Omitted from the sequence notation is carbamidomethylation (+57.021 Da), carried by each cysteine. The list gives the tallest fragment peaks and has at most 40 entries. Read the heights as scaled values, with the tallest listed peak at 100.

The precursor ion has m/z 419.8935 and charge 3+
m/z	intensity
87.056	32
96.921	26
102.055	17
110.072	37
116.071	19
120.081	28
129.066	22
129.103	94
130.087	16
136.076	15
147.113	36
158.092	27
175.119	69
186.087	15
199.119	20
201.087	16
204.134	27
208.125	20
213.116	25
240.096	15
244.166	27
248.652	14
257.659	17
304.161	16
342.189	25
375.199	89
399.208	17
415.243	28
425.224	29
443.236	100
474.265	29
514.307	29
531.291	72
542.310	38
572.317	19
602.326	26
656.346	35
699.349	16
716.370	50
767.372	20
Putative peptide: RGQTVNAGVAER
Estimated confidence: confident
Other possibilities: none in contention
PTMs: none
Elemental formula: C50H88N20O18
Share of listed intensity explained: 65%
Organism: Homo sapiens
Precursor neutral mass: 1256.659 Da
Residues the ladder does not order: R1-Q3
Peaks accounted for:
87.06	immonium N
102.06	immonium E
129.07	internal AG
158.09	y1-NH3
175.12	y1
186.09	internal GQ
201.09	internal AE
213.12	b4-H2O^2
304.16	y2
342.19	b3
375.20	y3
415.24	a4
425.22	b4-H2O
443.24	b4
474.27	y4
514.31	a5
531.29	y5
542.31	b5
602.33	y6
656.35	b6
699.35	y7-NH3
716.37	y7
767.37	b8-NH3

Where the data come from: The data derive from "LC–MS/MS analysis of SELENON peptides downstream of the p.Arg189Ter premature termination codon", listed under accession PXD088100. Derived from Homo sapiens. The sample: strain: HEK293; material: cultured cells; genotype: expressing SELENON R189* nonsense variant (FLAG-tagged); treatment: sodium selenite; dose: 1 µM; extract: FLAG immunoprecipitation, gel-separated. The protease used was trypsin. Fragmentation: HCD; instrument: Q Exactive.